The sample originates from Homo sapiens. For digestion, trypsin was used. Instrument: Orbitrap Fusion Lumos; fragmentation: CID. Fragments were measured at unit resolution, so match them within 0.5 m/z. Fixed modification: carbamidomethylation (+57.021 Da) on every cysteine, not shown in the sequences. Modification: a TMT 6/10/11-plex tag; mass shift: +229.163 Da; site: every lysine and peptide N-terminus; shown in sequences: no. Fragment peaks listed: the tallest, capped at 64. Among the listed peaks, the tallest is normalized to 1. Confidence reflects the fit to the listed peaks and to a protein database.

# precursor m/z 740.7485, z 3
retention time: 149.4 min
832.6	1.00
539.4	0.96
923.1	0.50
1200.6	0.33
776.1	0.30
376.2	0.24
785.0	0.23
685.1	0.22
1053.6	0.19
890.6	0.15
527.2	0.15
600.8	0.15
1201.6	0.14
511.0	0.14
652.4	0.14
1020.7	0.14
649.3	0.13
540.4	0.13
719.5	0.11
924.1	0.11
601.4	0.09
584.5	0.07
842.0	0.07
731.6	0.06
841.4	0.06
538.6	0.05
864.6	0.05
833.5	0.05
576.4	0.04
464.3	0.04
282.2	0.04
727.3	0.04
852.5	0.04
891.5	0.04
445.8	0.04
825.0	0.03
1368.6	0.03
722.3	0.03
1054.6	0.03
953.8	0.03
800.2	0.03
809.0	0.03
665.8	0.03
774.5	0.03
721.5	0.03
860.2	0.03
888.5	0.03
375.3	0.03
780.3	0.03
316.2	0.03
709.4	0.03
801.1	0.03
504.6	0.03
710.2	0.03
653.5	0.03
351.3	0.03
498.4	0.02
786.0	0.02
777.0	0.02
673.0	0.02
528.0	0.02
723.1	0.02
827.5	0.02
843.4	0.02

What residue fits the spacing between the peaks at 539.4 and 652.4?
The gap equals 113.0 and corresponds to leucine or isoleucine (L/I), which has a residue mass of 113.1.

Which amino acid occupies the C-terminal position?
Lysine, written K.

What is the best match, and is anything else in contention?
DIFEGVYFPAISLYK
Match probability: 99%

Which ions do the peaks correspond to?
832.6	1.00 b13-H2O^2
539.4	0.96 y2
923.1	0.50 b14^2
1200.6	0.33 b8
776.1	0.30 b12-H2O^2
376.2	0.24 y1
785.0	0.23 b12^2
685.1	0.22 b10^2
1053.6	0.19 b7
890.6	0.15 b6
527.2	0.15 b7^2
600.8	0.15 b8^2
1201.6	0.14 b8 13C
511.0	0.14 y7^2
652.4	0.14 y3
1020.7	0.14 y7
649.3	0.13 b9^2
540.4	0.13 y2 13C
719.5	0.11 ?
924.1	0.11 ?
601.4	0.09 ?
584.5	0.07 y8^2
842.0	0.07 ?
731.6	0.06 ?
841.4	0.06 ?
538.6	0.05 ?
864.6	0.05 ?
833.5	0.05 ?
576.4	0.04 ?
464.3	0.04 ?
282.2	0.04 ?
727.3	0.04 ?
852.5	0.04 y5
891.5	0.04 b6 13C
445.8	0.04 ?
825.0	0.03 ?
1368.6	0.03 b10
722.3	0.03 ?
1054.6	0.03 b7 13C
953.8	0.03 ?
800.2	0.03 ?
809.0	0.03 ?
665.8	0.03 y9^2
774.5	0.03 ?
721.5	0.03 y4-H2O
860.2	0.03 ?
888.5	0.03 ?
375.3	0.03 ?
780.3	0.03 ?
316.2	0.03 ?
709.4	0.03 ?
801.1	0.03 ?
504.6	0.03 ?
710.2	0.03 ?
653.5	0.03 y3 13C
351.3	0.03 ?
498.4	0.02 ?
786.0	0.02 ?
777.0	0.02 ?
673.0	0.02 ?
528.0	0.02 ?
723.1	0.02 ?
827.5	0.02 ?
843.4	0.02 ?